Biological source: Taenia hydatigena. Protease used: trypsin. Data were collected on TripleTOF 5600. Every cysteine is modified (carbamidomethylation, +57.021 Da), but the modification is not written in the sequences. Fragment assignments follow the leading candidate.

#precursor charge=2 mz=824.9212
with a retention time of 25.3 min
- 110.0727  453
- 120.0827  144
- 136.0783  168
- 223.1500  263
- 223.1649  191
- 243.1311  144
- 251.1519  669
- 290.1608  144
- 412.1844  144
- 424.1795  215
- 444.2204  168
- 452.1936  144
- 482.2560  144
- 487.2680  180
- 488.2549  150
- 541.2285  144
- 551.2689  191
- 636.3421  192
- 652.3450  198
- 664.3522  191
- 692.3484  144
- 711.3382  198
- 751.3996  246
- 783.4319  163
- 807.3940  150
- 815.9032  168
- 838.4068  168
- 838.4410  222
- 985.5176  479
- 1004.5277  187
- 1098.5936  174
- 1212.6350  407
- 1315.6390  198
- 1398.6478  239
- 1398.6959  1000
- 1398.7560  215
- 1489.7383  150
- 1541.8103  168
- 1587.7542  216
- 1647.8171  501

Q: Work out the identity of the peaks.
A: 110.0727 (imm(H)) | 120.0827 (imm(F)) | 136.0783 (imm(Y)) | 251.1519 (b2+) | 290.1608 (b3-H2O+) | 636.3421 (a6+) | 652.3450 (y5+) | 664.3522 (b6+) | 751.3996 (y6+) | 838.4410 (y7+) | 985.5176 (y8+) | 1098.5936 (y9+) | 1212.6350 (y10+) | 1398.6959 (y12+)

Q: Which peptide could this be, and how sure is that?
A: HLGENLFSVQYSVR
How sure: 99%
Alternative assignments: n/a

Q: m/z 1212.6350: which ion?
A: The signal at m/z 1212.6350 is annotated y10+: the last 10 residues (NLFSVQYSVR), charge 1+.